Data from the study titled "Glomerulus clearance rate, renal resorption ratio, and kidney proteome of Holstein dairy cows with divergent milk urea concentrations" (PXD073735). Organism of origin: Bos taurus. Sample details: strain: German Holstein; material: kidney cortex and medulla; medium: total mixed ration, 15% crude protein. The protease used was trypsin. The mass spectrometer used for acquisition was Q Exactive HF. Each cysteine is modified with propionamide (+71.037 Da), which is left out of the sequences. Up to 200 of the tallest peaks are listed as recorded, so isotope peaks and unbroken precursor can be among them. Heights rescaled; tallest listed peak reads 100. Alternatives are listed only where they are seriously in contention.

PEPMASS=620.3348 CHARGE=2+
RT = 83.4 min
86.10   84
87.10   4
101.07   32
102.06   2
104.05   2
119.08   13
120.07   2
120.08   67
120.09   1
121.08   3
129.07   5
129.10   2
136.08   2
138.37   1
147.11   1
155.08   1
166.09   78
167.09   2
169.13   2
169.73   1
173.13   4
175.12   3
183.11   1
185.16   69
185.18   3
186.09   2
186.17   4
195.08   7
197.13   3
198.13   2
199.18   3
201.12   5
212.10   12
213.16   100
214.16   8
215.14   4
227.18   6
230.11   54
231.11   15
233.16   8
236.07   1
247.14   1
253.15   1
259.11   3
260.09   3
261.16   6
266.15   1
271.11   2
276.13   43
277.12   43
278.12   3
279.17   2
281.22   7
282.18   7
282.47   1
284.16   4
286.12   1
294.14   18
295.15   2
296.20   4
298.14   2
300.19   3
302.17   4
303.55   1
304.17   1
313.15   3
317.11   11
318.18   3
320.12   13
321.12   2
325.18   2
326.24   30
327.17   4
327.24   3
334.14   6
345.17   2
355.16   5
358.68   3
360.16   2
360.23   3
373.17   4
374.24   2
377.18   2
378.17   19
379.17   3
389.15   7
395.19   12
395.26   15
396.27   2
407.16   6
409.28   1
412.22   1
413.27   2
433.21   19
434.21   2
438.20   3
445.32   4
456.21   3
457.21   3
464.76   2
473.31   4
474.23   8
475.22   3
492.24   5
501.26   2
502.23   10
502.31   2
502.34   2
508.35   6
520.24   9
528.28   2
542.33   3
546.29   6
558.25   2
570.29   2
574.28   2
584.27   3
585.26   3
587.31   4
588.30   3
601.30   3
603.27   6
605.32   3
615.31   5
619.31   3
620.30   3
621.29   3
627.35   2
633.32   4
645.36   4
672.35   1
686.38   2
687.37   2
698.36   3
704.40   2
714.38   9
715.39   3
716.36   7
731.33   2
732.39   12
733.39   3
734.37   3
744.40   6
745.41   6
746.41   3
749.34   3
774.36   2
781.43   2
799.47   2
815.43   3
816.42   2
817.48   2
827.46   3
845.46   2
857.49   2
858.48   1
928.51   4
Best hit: VLLFGDSITQF, probability 0.99
PTMs: none
Molecular formula: C59H90N12O17
Calculated monoisotopic mass: 1238.6547 Da
Bonds covered: 8 of 10
Source protein: Isoamyl acetate-hydrolyzing esterase 1 homolog (IAH1, Q3SZ16)
Location: 18-28
Taxon: Bos taurus
Measured neutral mass: 1238.655 Da
Specificity: one end was not made by the enzyme
Annotated peaks: 86.10 [imm(L/I)]; 87.10 [imm(L/I) M+1]; 101.07 [imm(Q)]; 120.08 [imm(F)]; 121.08 [imm(F) M+1]; 166.09 [y1]; 167.09 [y1 M+1]; 173.13 [internal-SI-28]; 183.11 [internal-SI-18]; 185.16 [a2]; 186.17 [a2 M+1]; 197.13 [internal-IT-18]; 199.18 [internal-LL-28]; 201.12 [internal-SI]; 212.10 [internal-TQ-18]; 213.16 [b2]; 214.16 [b2 M+1]; 215.14 [internal-IT]; 227.18 [internal-LL]; 230.11 [internal-TQ]; 233.16 [internal-LF-28]; 260.09 [internal-GDS]; 261.16 [internal-LF]; 276.13 [y2-18]; 277.12 [y2-17]; 278.12 [y2-17 M+1]; 284.16 [internal-SIT-18]; 294.14 [y2]; 295.15 [y2 M+1]; 302.17 [internal-SIT]; 318.18 [internal-LFG]; 320.12 [internal-FGD]; 326.24 [b3]; 327.24 [b3 M+1]; 373.17 [internal-GDSI]; 374.24 [internal-LLF]; 377.18 [y3-18]; 378.17 [y3-17]; 395.19 [y3]; 407.16 [internal-FGDS]; 433.21 [internal-LFGD]; 434.21 [internal-LFGD M+1]; 445.32 [a4]; 473.31 [b4]; 627.35 [b6-18]; 645.36 [b6]; 704.40 [a7]; 714.38 [b7-18]; 715.39 [b7-18 M+1]; 732.39 [b7]; 733.39 [b7 M+1]; 749.34 [y7-18]; 928.51 [b9-18]